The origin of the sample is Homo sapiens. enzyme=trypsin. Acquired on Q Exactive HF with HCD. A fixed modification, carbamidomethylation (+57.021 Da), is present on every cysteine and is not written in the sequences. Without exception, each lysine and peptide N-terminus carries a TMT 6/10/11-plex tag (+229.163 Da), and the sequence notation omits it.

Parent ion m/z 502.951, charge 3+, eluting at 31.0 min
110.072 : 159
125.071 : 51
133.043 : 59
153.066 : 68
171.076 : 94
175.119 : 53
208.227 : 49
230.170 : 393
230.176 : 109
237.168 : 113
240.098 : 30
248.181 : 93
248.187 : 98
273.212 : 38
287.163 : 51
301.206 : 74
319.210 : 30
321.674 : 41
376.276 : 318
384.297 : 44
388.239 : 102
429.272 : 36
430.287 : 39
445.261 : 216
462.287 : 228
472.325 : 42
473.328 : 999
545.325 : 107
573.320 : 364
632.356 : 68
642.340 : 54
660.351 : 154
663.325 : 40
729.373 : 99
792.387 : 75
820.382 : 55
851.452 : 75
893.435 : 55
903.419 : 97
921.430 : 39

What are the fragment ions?
376.276 is y1 +K | 473.328 is y2 +P | 237.168 is y2^2 | 301.206 is b1 +A | 388.239 is b2 +S | 445.261 is b3 +G | 573.320 is b4 +Q | 660.351 is b5 +S | 820.382 is b6 +C | 921.430 is b7 +T | 642.340 is b5-H2O | 903.419 is b7-H2O | 273.212 is a1 | 545.325 is a4 | 632.356 is a5 | 792.387 is a6 | 893.435 is a7 | 133.043 is imm C(cam) | 230.170 is cleaved tag

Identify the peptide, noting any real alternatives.
ASGQSCTLPK (high)

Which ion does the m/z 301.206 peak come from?
What appears at m/z 301.206 is b1, namely the first residue (A), charge 1+.

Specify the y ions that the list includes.
y1 and y2.

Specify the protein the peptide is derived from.
Regulator of nonsense transcripts 3B (UPF3B, Q9BZI7), residues 314 to 323.